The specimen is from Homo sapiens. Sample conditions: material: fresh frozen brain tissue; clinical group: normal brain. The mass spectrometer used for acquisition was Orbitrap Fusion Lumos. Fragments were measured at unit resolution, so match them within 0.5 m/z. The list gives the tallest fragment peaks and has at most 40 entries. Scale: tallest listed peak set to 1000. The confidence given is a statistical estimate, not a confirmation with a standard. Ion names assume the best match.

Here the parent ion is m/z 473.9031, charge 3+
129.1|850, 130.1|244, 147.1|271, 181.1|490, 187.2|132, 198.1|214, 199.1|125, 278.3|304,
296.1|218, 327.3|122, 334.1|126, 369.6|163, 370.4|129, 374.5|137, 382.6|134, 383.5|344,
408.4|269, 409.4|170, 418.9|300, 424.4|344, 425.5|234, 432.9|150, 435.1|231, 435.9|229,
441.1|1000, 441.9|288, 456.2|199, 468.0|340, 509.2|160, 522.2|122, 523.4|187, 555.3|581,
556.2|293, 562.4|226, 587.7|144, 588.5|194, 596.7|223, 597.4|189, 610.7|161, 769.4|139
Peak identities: 129.1 = y1-18, 147.1 = y1, 278.3 = y5-98(2+) or b4(2+), 327.3 = y5(2+), 432.9 = b7(2+), 468.0 = precursor-18(3+), 555.3 = b4, 588.5 = b10-98(2+)
Sequence: T[+79.9663]FILVLPLDT[+79.9663]K, 50%